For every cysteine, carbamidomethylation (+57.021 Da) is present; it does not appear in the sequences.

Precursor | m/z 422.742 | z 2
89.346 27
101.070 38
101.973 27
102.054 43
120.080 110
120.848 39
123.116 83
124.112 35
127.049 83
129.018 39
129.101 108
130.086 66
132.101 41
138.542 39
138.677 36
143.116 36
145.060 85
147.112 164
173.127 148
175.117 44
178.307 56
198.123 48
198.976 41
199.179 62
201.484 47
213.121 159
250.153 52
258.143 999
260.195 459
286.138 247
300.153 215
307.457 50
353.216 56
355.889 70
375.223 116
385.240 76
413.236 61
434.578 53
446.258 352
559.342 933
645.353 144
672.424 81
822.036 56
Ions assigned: 258.143 a3, 559.342 y5, 260.195 y2, 446.258 y4, 286.138 b3, 300.153 internal-IAD, 147.112 y1, 375.223 y3, 129.101 y1-H2O, 145.060 a2, 672.424 y6, 130.086 y1-NH3, 413.236 internal-IIAD
Putative peptide: DGIIADIK
Conf.: 99%
Modifications: none | Formula: C37H65N9O13 | Monoisotopic mass: 843.4702 Da | Share of listed intensity explained: 68% | Species: Homo sapiens | Measured neutral mass: 843.469 Da | Order not fixed by the main ion series: D1-G2

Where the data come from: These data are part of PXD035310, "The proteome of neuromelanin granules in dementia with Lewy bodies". The biological material was derived from Homo sapiens. Exploratory study of the proteome of neuromelanin granules and the surrounding substantia nigra tissue, isolated by laser microdissection from post-mortem brains of dementia with Lewy bodies cases and healthy controls. Global label-free data-dependent proteomics was validated by targeted parallel reaction monitoring. Enzyme used for proteolysis: trypsin. Note that the data were acquired on Orbitrap Fusion Lumos with HCD fragmentation.